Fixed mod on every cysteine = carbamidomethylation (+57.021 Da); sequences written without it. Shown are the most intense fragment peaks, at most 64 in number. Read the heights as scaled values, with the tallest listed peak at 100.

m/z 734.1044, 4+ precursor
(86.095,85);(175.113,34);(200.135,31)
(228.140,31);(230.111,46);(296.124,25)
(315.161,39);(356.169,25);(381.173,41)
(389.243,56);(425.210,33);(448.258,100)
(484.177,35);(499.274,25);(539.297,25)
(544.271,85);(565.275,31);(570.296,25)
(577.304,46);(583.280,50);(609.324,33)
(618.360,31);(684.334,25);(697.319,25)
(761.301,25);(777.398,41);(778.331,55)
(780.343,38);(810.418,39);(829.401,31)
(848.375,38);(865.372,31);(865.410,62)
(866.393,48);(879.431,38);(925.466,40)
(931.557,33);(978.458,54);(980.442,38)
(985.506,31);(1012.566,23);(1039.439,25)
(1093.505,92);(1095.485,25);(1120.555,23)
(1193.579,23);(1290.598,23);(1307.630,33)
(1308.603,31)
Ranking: {"TQSNLPTSLEGLSNLADVDLSCNDLTR": "90%"}
Elemental formula: C120H201N35O48S
Theoretical neutral mass: 2932.4084 Da
Error: -6.8 ppm
Explained intensity: 34%
Protein: Protein flightless-1 homolog (FLII, Q13045)
Protein's organism: Homo sapiens
Residues whose order the peaks leave open: T1-Q2, S3-L5, P6-S8, L9-V18, C22-D24, L25-R27
Explained peaks: imm(L/I) (86.095), b2 (230.111), int(SNL) (315.161), y6-NH3++ (381.173), y3 (389.243), b5 (544.271), y6 (778.331), b8 (829.401), y7 (865.372), b9-NH3 (925.466), y8 (978.458), y9 (1093.505)

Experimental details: The origin of the sample is Homo sapiens. Proteins were digested with trypsin. MS used: TripleTOF 5600.